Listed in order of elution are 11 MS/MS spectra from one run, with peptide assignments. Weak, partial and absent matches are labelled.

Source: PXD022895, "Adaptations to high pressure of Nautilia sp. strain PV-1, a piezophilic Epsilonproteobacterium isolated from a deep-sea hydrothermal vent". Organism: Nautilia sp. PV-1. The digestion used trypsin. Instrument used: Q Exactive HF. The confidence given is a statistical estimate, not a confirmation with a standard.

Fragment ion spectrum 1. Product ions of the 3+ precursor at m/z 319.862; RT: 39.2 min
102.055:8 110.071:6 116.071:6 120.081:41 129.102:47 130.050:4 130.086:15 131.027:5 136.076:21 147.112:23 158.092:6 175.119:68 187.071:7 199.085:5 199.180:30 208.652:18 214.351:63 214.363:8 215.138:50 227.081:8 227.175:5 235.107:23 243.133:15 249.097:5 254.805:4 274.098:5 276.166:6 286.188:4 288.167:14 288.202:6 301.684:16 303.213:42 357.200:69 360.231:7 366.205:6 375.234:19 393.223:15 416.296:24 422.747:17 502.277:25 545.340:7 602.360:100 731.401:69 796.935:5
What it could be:
1. LINEISIR (leaning, 80%)
2. another sequence or form (doubtful, 20%)
Identified fragments:
102.055 → imm(E)
158.092 → y1-NH3
175.119 → y1
199.180 → a2
227.175 → b2
288.202 → y2
357.200 → y6-H2O 2+
366.205 → y6 2+
375.234 → y3
422.747 → y7 2+
731.401 → y6

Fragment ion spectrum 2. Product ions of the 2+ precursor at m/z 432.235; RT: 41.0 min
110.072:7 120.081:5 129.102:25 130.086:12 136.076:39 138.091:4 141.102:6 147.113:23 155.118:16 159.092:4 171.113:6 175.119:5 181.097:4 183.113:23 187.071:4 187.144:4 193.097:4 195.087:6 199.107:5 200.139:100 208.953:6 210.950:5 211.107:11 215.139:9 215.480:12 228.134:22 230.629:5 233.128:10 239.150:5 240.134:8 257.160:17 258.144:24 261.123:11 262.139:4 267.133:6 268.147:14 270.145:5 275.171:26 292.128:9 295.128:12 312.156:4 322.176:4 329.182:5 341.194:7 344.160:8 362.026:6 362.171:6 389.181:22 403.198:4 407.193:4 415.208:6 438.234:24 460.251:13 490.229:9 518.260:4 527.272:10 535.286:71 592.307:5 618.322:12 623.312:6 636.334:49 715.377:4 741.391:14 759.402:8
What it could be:
1. NLTPYQK (fairly confident, 85%)
2. another sequence or form (doubtful, 15%)
Cleavages seen: 5 of 6
Identified fragments:
129.102 → y1-H2O
130.086 → y1-NH3
136.076 → imm(Y)
147.113 → y1
171.113 → internal TP-CO
181.097 → internal TP-H2O
187.144 → internal LT-CO
199.107 → internal TP
200.139 → a2
211.107 → b2-NH3
215.139 → internal LT
228.134 → b2
233.128 → internal PY-CO
257.160 → y2-H2O
258.144 → y2-NH3
261.123 → internal PY
268.147 → y4 2+
275.171 → y2
292.128 → internal YQ
312.156 → b3-NH3
329.182 → b3
344.160 → internal TPY-H2O
362.171 → internal TPY
389.181 → internal PYQ
438.234 → y3
490.229 → internal TPYQ
518.260 → y4-NH3
535.286 → y4
618.322 → y5-H2O
636.334 → y5

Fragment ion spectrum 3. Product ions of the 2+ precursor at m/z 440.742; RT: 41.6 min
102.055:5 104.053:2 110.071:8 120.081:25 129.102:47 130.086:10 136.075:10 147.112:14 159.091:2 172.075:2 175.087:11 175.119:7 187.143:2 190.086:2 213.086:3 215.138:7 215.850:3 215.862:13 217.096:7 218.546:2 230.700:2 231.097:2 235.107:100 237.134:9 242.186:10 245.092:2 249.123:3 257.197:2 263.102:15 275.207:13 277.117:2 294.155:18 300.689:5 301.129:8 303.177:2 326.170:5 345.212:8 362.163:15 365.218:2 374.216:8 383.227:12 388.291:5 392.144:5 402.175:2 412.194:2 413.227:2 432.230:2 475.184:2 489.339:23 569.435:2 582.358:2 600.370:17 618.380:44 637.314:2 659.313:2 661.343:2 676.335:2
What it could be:
1. DFETLKK (confident, 98%)
Cleavages seen: 6 of 6
Identified fragments:
102.055 → imm(E)
120.081 → imm(F)
129.102 → y1-H2O
130.086 → y1-NH3
147.112 → y1
187.143 → internal TL-CO
213.086 → internal ET-H2O
215.138 → internal TL
231.097 → internal ET
235.107 → a2
242.186 → internal LK
245.092 → b2-H2O
249.123 → internal FE-CO
257.197 → y2-H2O
263.102 → b2
275.207 → y2
277.117 → internal FE
300.689 → y5-H2O 2+
383.227 → y6 2+
388.291 → y3
392.144 → b3
432.230 → parent-NH3 2+
475.184 → b4-H2O
489.339 → y4
600.370 → y5-H2O
618.380 → y5

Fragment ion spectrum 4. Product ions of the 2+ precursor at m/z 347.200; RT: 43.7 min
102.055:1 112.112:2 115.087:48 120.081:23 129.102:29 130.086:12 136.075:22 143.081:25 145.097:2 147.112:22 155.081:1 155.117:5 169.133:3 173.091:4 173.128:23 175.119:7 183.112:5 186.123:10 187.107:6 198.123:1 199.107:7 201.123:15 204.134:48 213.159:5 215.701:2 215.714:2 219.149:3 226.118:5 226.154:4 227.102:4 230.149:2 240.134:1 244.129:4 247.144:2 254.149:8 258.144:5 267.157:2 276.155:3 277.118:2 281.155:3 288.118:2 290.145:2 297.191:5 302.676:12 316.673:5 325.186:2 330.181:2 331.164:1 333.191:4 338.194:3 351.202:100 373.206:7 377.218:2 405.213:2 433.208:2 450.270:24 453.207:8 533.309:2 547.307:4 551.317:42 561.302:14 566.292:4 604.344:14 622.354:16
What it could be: no reliable match

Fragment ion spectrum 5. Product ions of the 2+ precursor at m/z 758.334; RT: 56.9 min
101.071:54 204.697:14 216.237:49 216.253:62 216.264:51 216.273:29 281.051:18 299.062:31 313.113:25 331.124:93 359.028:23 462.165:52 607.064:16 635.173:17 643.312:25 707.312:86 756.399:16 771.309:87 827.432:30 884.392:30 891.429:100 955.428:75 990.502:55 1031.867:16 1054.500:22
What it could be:
1. DSQMVAIGM(ox)GM(ox)TSR (fairly confident, 90%)
Cleavages seen: 5 of 13
Identified fragments:
101.071 → imm(Q)
313.113 → b3-H2O
331.124 → b3
462.165 → b4
707.312 → y7-CH4SO
771.309 → y7
884.392 → y8
891.429 → y9-CH4SO
955.428 → y9
990.502 → y10-CH4SO
1054.500 → y10

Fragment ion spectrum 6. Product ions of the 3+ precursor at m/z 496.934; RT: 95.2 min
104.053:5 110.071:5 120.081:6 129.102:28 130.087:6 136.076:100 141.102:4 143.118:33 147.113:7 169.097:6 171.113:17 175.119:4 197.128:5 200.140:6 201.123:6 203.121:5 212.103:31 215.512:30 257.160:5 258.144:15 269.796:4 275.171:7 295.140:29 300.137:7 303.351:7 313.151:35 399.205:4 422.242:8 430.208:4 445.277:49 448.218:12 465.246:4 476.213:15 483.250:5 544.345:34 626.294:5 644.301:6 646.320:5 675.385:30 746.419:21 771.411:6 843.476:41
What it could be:
1. VAPNTYPAMVGLQK (confident, 99%)
Cleavages seen: 8 of 13
Identified fragments:
104.053 → imm(M)
129.102 → y1-H2O
130.087 → y1-NH3
136.076 → imm(Y)
141.102 → internal AP-CO
143.118 → a2
147.113 → y1
169.097 → internal AP
171.113 → b2
212.103 → internal PN
257.160 → y2-H2O
258.144 → y2-NH3
275.171 → y2
295.140 → internal PNT-H2O
300.137 → internal PAM
313.151 → internal PNT
399.205 → internal PAMV
422.242 → y8 2+
445.277 → y4
465.246 → b5-H2O
476.213 → internal PNTY
544.345 → y5
644.301 → internal PNTYPA
646.320 → b6
675.385 → y6
746.419 → y7
843.476 → y8

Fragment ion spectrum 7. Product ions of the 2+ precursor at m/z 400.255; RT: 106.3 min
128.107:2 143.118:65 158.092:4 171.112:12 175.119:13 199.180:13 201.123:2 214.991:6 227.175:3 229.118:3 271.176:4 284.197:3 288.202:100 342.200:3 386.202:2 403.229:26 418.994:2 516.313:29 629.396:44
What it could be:
1. GIIIDLR (leaning, 70%)
2. another sequence or form (doubtful, 30%)
Identified fragments:
143.118 → a2
158.092 → y1-NH3
171.112 → b2
175.119 → y1
199.180 → internal II-CO
201.123 → internal ID-CO
227.175 → internal II
229.118 → internal ID
271.176 → y2-NH3
284.197 → b3
288.202 → y2
342.200 → internal IID
386.202 → y3-NH3
403.229 → y3
516.313 → y4
629.396 → y5

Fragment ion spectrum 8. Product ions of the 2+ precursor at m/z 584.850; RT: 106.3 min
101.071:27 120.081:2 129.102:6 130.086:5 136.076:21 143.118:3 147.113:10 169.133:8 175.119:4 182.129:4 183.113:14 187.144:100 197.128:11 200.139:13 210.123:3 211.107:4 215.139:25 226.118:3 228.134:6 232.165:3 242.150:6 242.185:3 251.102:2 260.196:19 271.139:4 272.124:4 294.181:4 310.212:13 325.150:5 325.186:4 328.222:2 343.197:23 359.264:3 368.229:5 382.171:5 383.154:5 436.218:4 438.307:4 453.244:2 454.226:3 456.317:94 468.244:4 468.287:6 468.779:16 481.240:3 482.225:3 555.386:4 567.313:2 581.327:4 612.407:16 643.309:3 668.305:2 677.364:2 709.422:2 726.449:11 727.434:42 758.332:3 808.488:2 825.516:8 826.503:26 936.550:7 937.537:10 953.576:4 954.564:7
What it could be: not identified

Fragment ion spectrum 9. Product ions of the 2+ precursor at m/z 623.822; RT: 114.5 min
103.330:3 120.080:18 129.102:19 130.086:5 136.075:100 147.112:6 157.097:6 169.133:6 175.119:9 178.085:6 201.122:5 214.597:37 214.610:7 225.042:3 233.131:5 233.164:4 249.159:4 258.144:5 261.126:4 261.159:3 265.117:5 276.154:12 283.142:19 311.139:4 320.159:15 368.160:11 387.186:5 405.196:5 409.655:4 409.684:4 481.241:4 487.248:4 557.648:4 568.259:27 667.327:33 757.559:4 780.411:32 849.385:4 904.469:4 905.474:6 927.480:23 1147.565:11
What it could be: unassigned

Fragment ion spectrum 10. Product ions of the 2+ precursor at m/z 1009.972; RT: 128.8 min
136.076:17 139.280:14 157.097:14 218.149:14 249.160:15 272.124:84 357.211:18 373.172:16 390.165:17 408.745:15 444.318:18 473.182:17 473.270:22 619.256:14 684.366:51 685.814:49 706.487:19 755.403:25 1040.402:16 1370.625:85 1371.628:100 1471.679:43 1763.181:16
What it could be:
1. GVDLYTPC(cam)NTC(cam)YMIIAK (fairly confident, 90%)
Cleavages seen: 6 of 16
Identified fragments:
136.076 → imm(Y)
157.097 → b2
218.149 → y2
272.124 → b3
444.318 → y4
473.182 → internal TPC(cam)N
685.814 → y11 2+
1370.625 → y11
1371.628 → y11 iso1
1471.679 → y12

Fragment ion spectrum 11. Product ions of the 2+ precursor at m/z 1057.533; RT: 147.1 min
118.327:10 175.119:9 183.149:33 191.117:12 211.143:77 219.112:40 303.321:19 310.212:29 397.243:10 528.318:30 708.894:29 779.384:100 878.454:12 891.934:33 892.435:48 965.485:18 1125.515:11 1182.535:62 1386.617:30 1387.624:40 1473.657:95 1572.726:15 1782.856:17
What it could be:
1. AFIPLVSGFGC(cam)SVPAYMAAR (confident, 99%)
Cleavages seen: 11 of 19
Identified fragments:
175.119 → y1
183.149 → internal IP-CO
191.117 → a2
211.143 → internal IP
219.112 → b2
310.212 → internal PLV
397.243 → internal PLVS
779.384 → y7
878.454 → y8
891.934 → y17 2+
892.435 → y17 2+ iso1
965.485 → y9
1125.515 → y10
1182.535 → y11
1386.617 → y13
1387.624 → y13 iso1
1473.657 → y14
1572.726 → y15
1782.856 → y17